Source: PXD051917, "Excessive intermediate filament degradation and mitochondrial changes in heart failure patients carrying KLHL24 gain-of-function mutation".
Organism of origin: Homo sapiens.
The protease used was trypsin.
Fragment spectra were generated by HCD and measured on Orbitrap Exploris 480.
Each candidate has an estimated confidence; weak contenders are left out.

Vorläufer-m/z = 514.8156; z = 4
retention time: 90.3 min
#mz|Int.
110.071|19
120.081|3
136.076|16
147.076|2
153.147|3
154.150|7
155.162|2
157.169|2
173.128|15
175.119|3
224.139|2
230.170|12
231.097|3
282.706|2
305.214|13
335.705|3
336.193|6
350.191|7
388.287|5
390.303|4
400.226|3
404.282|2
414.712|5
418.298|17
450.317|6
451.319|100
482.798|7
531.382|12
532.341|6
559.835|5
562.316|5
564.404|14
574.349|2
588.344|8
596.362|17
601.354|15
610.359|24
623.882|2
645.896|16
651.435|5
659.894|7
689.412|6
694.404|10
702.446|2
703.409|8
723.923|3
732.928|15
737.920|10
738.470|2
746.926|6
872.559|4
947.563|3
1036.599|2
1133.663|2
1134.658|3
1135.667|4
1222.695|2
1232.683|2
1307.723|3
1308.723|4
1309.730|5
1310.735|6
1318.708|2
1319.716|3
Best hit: [+304.2071]-LLYNRPGTVSSLK[+304.2071], probability 0.99
Mods: a TMTpro tag on the N-terminus and a TMTpro tag on K13
Chemical formula: C81[13C]14H160N20[15N]4O25
Precursor mass error: -0.2 ppm
Share of listed intensity explained: 54%
Species: Homo sapiens
Precursor neutral mass: 2055.233 Da
Annotation:
  451.32 y1
  564.40 y2
  282.71 y2++
  651.44 y3
  738.47 y4
  418.30 b1
  531.38 b2
  482.80 b5++
  559.84 b7++
  610.36 b8++
  659.89 b9++
  703.41 b10++
  746.93 b11++
  947.56 b5-NH3
  601.35 b8-H2O++
  694.40 b10-H2O++
  737.92 b11-H2O++
  390.30 a1
  136.08 imm Y
  305.21 whole tag